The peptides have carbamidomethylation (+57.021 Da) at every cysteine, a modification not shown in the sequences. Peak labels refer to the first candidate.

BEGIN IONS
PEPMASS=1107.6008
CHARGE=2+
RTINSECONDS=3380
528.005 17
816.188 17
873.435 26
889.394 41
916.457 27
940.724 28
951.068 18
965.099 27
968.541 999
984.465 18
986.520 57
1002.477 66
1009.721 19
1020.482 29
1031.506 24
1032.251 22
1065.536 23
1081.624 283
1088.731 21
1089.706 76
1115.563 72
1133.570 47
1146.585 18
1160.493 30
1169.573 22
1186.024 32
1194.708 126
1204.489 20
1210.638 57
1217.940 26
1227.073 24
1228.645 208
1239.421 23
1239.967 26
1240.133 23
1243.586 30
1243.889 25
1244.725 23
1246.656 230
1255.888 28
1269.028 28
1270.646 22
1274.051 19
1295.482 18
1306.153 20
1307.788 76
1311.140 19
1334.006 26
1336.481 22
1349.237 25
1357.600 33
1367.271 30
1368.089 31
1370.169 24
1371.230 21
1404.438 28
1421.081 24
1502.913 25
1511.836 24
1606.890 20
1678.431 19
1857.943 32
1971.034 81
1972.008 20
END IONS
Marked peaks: y9 at 968.541, y10 at 1081.624, y11 at 1194.708, y12 at 1307.788, b9 at 1020.482, b10 at 1133.570, b11 at 1246.656, b17 at 1857.943, b18 at 1971.034, b8-H2O at 889.394, b9-H2O at 1002.477, b10-H2O at 1115.563, b11-H2O at 1228.645
Top hit: ESLTFDDVLLIPAQSDILPK
Match probability: 0.90
Molecular formula: C101H164N22O33 | Precursor error: +1.8 ppm | Share of listed intensity explained: 63% | Backbone bonds with an ion: 6 of 19 | Protein match: Inosine-5'-monophosphate dehydrogenase (guaB, P65169) | Order not shown by the fragments: E1-V8, P12-I17, P19-K20

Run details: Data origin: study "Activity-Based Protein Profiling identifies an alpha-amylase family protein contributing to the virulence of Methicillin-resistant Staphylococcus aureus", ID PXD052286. The sample originates from Staphylococcus aureus. Activity-based protein profiling was used to find active retaining glycosidases in methicillin-resistant Staphylococcus aureus as possible drug targets. Live USA300 JE2 cells were labelled with a cocktail of three biotinylated glycosidase probes or with DMSO vehicle, in three biological replicates, and the probe-bound proteins were enriched on streptavidin and identified by LC-MS/MS. Candidate enzymes were then tested by CRISPRi silencing for growth, biofilm formation and virulence. The sample: strain: USA300 JE2; material: cells; medium: tryptic soy agar with 100 mM MgCl2; time: 24 h growth; extract: streptavidin enrichment of probe-labelled proteins. Protease: trypsin. Measured on LTQ Orbitrap (CID).